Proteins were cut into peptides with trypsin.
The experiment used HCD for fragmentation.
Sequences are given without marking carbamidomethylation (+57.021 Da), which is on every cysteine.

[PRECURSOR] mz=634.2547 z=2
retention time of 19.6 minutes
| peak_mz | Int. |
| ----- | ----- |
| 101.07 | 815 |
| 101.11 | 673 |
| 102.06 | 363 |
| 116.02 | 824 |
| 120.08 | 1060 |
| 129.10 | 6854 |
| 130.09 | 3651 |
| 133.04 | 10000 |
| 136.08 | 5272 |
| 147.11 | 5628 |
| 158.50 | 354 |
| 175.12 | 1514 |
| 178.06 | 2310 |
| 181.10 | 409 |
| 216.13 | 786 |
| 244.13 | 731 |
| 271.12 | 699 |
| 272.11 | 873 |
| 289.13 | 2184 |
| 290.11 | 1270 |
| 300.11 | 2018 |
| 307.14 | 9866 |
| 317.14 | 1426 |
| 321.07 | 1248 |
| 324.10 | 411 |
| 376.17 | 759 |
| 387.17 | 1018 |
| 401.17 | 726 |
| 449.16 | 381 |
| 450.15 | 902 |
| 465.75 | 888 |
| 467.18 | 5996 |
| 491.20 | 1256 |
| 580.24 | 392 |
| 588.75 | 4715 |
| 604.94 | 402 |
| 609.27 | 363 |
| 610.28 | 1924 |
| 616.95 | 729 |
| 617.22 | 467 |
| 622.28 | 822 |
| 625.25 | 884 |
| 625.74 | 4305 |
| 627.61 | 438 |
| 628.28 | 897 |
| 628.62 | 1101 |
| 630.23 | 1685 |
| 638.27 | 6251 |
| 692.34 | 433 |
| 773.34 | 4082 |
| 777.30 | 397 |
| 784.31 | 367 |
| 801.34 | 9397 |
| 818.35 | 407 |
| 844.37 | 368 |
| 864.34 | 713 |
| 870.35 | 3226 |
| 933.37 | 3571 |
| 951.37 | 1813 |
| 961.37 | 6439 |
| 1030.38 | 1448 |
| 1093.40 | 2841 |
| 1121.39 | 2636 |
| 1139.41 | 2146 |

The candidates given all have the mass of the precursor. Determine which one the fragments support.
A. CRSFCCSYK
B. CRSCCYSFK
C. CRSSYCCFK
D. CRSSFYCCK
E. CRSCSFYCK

D, CRSSFYCCK. Matched ions (b and y): 5 for A, 5 for B, 7 for C, 14 for D and 7 for E.

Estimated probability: 99%
Peaks accounted for: 133.04 is a1 | 307.14 is y2 | 801.34 is b6 | 129.10 is y1-H2O | 961.37 is b7 | 638.27 is b5 | 467.18 is y3 | 147.11 is y1 | 136.08 is imm Y | 625.74 is precursor-NH3 2+ | 773.34 is a6 | 130.09 is y1-NH3 | 933.37 is y7-H2O | 1093.40 is a8 | 1121.39 is b8 | 289.13 is y2-H2O | 300.11 is b2-NH3 | 610.28 is a5 | 951.37 is y7 | 630.23 is y4 | 317.14 is b2 | 290.11 is y2-NH3 | 491.20 is b4 | 321.07 is int CC | 120.08 is imm F | 450.15 is y3-NH3 | 625.25 is precursor-H2O 2+ | 401.17 is b6 2+ | 864.34 is y6 | 101.11 is imm K | 324.10 is int YC | 777.30 is y5 | 449.16 is y3-H2O | 784.31 is b6-NH3